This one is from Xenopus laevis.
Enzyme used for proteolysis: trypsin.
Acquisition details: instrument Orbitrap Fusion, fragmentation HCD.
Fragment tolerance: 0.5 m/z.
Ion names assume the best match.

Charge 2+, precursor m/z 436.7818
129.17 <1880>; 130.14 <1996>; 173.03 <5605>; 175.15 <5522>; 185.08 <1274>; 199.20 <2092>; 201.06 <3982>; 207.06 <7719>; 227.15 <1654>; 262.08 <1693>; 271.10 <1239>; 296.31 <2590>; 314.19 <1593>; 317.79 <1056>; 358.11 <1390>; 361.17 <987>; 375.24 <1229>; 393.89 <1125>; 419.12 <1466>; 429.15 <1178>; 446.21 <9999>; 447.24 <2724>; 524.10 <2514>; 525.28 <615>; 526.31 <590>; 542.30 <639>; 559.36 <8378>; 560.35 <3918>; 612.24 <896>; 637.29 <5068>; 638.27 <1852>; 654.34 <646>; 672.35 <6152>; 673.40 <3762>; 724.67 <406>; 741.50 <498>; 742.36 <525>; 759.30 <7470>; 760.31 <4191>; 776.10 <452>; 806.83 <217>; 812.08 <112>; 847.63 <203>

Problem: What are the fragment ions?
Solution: 175.15 is y1+, 262.08 is y2+, 375.24 is y3+, 446.21 is y4+, 559.36 is y5+, 672.35 is y6+, 759.30 is y7+, 201.06 is b2+, 314.19 is b3+, 358.11 is y3-NH3+, 429.15 is y4-NH3+, 542.30 is y5-NH3+, 271.10 is y5-H2O++, 654.34 is y6-H2O+, 741.50 is y7-H2O+, 742.36 is y7-NH3+, 173.03 is a2+, 447.24 is y4+ M+1, 560.35 is y5+ M+1, 760.31 is y7+ M+1

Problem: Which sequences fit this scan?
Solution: LSLLALSR
Certainty: 0.99
Next best: none

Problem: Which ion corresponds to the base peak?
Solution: The signal at m/z 446.21 corresponds to y4+, namely the last 4 residues (ALSR), charge 1+.

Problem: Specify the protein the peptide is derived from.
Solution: DnaJ homolog subfamily C member 13 isoform X1 (dnajc13.S, A0A8J0VMZ4), residues 1585 to 1592 (not unique: other genes encoding it, 1).

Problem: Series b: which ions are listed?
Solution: b2 and b3.